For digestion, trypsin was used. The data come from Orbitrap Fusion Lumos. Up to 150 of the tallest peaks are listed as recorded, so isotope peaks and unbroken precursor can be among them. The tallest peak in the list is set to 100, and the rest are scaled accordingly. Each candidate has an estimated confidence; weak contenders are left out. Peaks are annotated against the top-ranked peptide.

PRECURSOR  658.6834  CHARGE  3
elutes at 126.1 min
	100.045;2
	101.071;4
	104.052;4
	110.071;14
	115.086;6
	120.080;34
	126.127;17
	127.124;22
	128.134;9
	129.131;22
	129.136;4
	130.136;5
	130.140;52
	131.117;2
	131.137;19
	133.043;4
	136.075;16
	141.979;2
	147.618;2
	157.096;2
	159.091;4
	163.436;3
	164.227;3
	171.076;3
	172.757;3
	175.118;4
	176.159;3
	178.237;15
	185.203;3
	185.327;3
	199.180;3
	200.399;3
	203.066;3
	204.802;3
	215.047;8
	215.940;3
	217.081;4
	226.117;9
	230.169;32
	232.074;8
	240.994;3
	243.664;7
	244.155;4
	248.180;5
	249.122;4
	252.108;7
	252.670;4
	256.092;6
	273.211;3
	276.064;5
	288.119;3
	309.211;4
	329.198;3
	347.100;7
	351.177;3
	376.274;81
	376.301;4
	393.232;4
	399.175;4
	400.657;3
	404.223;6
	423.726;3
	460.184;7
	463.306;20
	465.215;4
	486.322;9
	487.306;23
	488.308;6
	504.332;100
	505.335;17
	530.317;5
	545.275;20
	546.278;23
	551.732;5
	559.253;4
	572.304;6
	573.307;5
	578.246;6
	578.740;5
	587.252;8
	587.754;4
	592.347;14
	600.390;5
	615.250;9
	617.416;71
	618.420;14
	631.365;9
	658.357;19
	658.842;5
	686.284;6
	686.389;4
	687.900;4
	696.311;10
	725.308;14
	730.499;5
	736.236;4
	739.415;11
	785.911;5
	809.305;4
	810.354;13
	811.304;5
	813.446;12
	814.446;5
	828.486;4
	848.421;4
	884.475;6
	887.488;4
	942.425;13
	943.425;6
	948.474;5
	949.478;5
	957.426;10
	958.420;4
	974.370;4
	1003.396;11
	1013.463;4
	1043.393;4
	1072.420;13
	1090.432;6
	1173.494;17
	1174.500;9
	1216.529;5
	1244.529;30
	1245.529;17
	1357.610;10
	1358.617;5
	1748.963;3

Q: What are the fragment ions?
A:
376.274: y1
504.332: y2
252.670: y2(2+)
617.416: y3
309.211: y3(2+)
730.499: y4
232.074: b2
347.100: b3
460.184: b4
559.253: b5
696.311: b6
810.354: b7
957.426: b8
1173.494: b10
587.252: b10(2+)
1244.529: b11
1357.610: b12
486.322: y2-H2O
487.306: y2-NH3
244.155: y2-NH3(2+)
600.390: y3-NH3
578.246: b10-H2O(2+)
578.740: b10-NH3(2+)
1216.529: a11
217.081: internal TD
249.122: internal FT
252.108: internal HN
276.064: internal C(+57.02)D
288.119: internal TDA
351.177: internal VHN
399.175: internal HNF
101.071: Imm-Q
110.071: Imm-H
120.080: Imm-F
133.043: Imm-C(cam)
230.169: cleaved tag
126.127: tag reporter
127.124: tag reporter
128.134: tag reporter
129.131: tag reporter
129.136: tag reporter
130.136: tag reporter
130.140: tag reporter
131.137: tag reporter
488.308: y2-NH3+i
505.335: y2+i
587.754: b10(2+)+i
618.420: y3+i
1174.500: b10+i
1245.529: b11+i
1358.617: b12+i

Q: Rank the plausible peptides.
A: AC(+57.02)DLVHNFTDAIIQK(+229.16) (high)

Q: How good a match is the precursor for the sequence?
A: That is an error of +2.0 ppm, since the calculated m/z is 658.6821.

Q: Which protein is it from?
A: Uncharacterized protein (A0ABI8ALF3), residues 86 to 100.